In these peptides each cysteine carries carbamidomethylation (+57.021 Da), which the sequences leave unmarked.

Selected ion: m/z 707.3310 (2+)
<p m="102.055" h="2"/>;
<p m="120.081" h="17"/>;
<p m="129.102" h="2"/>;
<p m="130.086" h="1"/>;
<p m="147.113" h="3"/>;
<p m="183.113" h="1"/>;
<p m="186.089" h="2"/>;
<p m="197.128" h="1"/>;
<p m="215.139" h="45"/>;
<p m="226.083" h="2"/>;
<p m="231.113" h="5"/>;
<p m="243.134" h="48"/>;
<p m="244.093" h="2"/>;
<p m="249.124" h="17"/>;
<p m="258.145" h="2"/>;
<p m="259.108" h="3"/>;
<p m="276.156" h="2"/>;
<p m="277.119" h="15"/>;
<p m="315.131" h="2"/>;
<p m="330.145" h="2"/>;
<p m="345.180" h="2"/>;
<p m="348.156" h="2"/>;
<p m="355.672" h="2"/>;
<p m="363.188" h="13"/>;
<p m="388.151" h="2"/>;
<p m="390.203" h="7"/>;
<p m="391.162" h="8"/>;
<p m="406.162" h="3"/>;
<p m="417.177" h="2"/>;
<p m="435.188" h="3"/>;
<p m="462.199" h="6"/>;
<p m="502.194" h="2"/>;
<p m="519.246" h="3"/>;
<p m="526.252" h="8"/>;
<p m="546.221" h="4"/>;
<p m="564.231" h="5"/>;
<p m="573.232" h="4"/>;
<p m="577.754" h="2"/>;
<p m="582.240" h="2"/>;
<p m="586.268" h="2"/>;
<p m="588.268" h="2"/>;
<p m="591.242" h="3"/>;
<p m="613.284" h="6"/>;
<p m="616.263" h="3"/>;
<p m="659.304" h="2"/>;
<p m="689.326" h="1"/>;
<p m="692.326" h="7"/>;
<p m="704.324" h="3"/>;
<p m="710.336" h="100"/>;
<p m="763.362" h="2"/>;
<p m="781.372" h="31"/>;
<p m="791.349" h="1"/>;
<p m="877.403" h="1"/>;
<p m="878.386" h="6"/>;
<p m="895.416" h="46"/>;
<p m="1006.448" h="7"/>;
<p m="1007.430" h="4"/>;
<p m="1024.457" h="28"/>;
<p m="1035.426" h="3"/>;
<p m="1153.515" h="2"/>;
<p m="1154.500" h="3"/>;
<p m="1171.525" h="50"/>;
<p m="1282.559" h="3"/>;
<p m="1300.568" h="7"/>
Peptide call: IEFENAPSYSEK
Est. probability: 0.99
Next best: n/a
Modified residues: none
Bond coverage: 11 of 11
From protein: Tocopherol cyclase (KIW84_050747, A0A9D5ACW0)
Residues: 285-296
Organism: Pisum sativum
Measured neutral mass: 1412.647 Da
Marked peaks: 147.113 = y1, 276.156 = y2, 363.188 = y3, 526.252 = y4, 613.284 = y5, 710.336 = y6, 355.672 = y6++, 781.372 = y7, 895.416 = y8, 1024.457 = y9, 1171.525 = y10, 586.268 = y10++, 1300.568 = y11, 243.134 = b2, 390.203 = b3, 519.246 = b4, 704.324 = b6, 129.102 = y1-H2O, 130.086 = y1-NH3, 258.145 = y2-H2O, 345.180 = y3-H2O, 692.326 = y6-H2O, 763.362 = y7-H2O, 877.403 = y8-H2O, 878.386 = y8-NH3, 1006.448 = y9-H2O, 1007.430 = y9-NH3, 1153.515 = y10-H2O, 1154.500 = y10-NH3, 577.754 = y10-NH3++, 1282.559 = y11-H2O, 616.263 = b5-NH3, 215.139 = a2, 186.089 = NA internal, 226.083 = EN-H2O internal, 244.093 = EN internal, 249.124 = EF-CO internal, 259.108 = EF-H2O internal, 277.119 = EF internal, 315.131 = ENA internal, 330.145 = PSY-H2O internal, 348.156 = PSY internal, 388.151 = EFE-H2O internal, 391.162 = FEN internal, 406.162 = EFE internal, 435.188 = PSYS internal, 462.199 = FENA internal, 564.231 = PSYSE internal, 102.055 = imm. E, 120.081 = imm. F

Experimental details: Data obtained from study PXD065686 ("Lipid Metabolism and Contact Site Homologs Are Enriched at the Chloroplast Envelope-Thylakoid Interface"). Species sampled: Lathyrus oleraceus. Sample conditions: material: chloroplast membrane fraction; extract: sucrose gradient membrane fraction, in-gel tryptic digest. The peptides come from proteins digested with trypsin. The mass spectrometer was Orbitrap Eclipse.